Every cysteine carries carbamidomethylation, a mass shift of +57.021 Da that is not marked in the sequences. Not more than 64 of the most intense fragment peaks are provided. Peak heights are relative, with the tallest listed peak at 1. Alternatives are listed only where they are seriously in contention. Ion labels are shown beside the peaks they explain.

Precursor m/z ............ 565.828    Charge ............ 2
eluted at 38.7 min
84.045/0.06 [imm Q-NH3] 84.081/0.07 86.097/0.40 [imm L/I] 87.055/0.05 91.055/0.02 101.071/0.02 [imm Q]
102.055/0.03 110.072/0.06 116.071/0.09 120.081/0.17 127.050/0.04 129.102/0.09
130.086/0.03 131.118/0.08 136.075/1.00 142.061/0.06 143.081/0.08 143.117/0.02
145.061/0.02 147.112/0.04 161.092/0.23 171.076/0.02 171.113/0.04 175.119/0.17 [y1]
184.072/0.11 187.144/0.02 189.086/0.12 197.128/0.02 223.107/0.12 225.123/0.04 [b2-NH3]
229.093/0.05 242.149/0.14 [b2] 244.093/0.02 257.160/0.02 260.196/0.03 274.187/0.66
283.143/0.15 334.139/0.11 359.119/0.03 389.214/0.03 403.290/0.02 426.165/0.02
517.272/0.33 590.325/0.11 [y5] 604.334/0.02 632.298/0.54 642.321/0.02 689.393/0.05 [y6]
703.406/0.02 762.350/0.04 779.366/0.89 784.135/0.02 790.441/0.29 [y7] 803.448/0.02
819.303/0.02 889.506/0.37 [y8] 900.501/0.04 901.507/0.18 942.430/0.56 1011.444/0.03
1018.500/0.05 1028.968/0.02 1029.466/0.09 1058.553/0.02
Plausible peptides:
1. LQVTVSQSIR, 98%
Backbone bonds with an ion: 5 of 9
Species: Schistosoma mansoni
Neutral mass: 1129.641 Da
Residues the ladder does not order: L1-Q2, S6-I9
Likely also present: TSYFDQDVR, charge 2, m/z 565.76; its peaks: b2 189.086, y2 274.187, y3 389.214, y4 517.272, y5 632.298, y6 779.366, y7 942.430, y8 1029.466

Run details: The specimen is from Schistosoma mansoni. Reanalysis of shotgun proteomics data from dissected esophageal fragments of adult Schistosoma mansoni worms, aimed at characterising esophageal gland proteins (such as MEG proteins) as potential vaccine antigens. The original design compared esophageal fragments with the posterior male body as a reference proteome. Sample details: material: esophageal fragment of adult worm; time: adult, 45 days after mouse infection. The peptides result from digestion with trypsin. Data acquired on Q Exactive HF.